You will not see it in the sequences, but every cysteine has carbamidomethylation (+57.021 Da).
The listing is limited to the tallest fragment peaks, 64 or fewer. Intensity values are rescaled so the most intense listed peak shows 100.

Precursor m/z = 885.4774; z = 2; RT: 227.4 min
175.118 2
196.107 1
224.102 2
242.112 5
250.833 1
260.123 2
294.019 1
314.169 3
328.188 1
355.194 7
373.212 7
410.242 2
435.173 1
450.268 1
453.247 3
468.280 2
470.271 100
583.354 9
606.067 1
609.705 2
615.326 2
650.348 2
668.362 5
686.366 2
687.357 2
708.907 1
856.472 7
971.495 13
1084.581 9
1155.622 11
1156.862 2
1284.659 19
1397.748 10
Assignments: [(175.118, "y1"), (470.271, "y4"), (583.354, "y5"), (856.472, "y7"), (971.495, "y8"), (1084.581, "y9"), (1155.622, "y10"), (1284.659, "y11"), (260.123, "b3"), (373.212, "b4"), (615.326, "b6"), (686.366, "b7"), (1397.748, "b13"), (453.247, "y4-NH3"), (242.112, "b3-H2O"), (355.194, "b4-H2O"), (468.280, "b5-H2O"), (668.362, "b7-H2O"), (314.169, "int(LEA)")]
Match: GTTLLEALDCILPPTR (prob. 0.99)
Theoretical neutral mass: 1768.9393 Da
Mass error: +0.5 ppm
Share of listed intensity explained: 91%
Precursor neutral mass: 1768.940 Da
Residues the ladder does not order: G1-T3, C10-I11, P14-T15

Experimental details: Sample from Homo sapiens. The data were collected using HCD fragmentation.